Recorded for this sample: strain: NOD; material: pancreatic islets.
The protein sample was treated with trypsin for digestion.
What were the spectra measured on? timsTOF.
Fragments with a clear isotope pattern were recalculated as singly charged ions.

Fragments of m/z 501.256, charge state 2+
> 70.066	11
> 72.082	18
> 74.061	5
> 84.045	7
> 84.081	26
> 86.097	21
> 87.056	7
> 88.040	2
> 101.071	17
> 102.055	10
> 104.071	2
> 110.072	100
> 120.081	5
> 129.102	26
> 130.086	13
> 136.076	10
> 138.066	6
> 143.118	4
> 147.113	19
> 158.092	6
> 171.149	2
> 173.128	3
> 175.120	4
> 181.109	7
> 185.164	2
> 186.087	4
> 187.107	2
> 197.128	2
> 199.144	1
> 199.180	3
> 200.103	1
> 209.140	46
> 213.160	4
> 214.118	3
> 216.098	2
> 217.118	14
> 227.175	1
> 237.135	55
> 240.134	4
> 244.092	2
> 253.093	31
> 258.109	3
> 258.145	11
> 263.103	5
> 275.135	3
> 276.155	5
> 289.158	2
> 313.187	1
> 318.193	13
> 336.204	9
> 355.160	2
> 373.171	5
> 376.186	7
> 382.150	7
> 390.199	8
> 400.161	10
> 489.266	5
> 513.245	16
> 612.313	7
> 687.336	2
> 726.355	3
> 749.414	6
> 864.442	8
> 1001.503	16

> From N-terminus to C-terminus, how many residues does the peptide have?
8 amino acid residues.

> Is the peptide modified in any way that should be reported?
Negative.

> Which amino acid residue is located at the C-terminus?
Lysine [K].

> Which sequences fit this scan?
* HDFLVNEK (secure)

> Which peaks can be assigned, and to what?
72.082 is imm. V, 84.045 is imm. E-H2O, 84.081 is imm. K-NH3, 86.097 is imm. L/I, 87.056 is imm. N, 88.040 is imm. D, 102.055 is imm. E, 110.072 is imm. H, 120.081 is imm. F, 129.102 is y1-H2O+, 130.086 is y1-NH3+, 147.113 is y1+, 185.164 is int LV-CO, 213.160 is int LV, 214.118 is int VN, 216.098 is int NE-CO, 244.092 is int NE, 253.093 is b2+, 258.145 is y2-H2O+, 263.103 is int DF, 276.155 is y2+, 373.171 is y3-NH3+, 376.186 is int DFL, 382.150 is b3-H2O+, 390.199 is y3+, 400.161 is b3+, 489.266 is y4+, 513.245 is b4+, 612.313 is b5+, 726.355 is b6+, 749.414 is y6+, 864.442 is y7+, 1001.503 is prec+

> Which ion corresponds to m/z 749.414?
Peak at m/z 749.414, assigned y6+: the last 6 residues (FLVNEK), charge 1+.

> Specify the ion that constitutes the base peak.
m/z: 110.072 | Ion: imm. H | Description: the immonium ion of histidine

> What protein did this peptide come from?
Coatomer subunit beta (Copb1, Q9JIF7), residues 178 to 185.